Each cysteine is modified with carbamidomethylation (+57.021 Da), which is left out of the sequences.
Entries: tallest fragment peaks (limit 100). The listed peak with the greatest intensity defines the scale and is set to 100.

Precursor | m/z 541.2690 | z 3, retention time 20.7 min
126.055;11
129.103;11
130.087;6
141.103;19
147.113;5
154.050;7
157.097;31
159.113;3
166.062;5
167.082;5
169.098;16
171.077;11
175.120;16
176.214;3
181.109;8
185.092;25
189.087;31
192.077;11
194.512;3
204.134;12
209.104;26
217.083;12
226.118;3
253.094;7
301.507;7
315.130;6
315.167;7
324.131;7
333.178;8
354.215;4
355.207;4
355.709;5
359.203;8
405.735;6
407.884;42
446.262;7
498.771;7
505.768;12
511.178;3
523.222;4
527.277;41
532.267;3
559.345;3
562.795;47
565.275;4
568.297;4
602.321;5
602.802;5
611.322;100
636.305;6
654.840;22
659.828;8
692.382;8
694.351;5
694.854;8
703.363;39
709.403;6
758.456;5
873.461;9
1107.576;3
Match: SEPSPAGGETPPRPSR, 99%
Elemental formula: C67H108N22O25
Calculated monoisotopic mass: 1620.7856 Da
Mass error: -0.3 ppm
Explained intensity: 63%
Bond coverage: 10 of 15
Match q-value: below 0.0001
Precursor neutral mass: 1620.785 Da
Assignments:
611.322 y_12²⁺
562.795 y_11²⁺
527.277 y_10²⁺
703.363 y_14²⁺
189.087 a_2
157.097 internal-PS-CO
185.092 internal-PS
654.840 y_13²⁺
141.103 internal-PA-CO
175.120 y_1
169.098 internal-PA
217.083 b_2
694.854 y_14-NH3²⁺
692.382 y_6-NH3
359.203 y_3
498.771 y_9²⁺
709.403 y_6
405.735 y_7²⁺
315.130 internal-AGGE
167.082 internal-PS-H2O
602.321 y_12-H2O²⁺
694.351 y_14-H2O²⁺
602.802 y_12-NH3²⁺
355.207 y_6²⁺
226.118 internal-PAG

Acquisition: The biological material was derived from Streptomyces peucetius subsp. caesius. The protease used was trypsin. Instrument and fragmentation method: Q Exactive HF, HCD.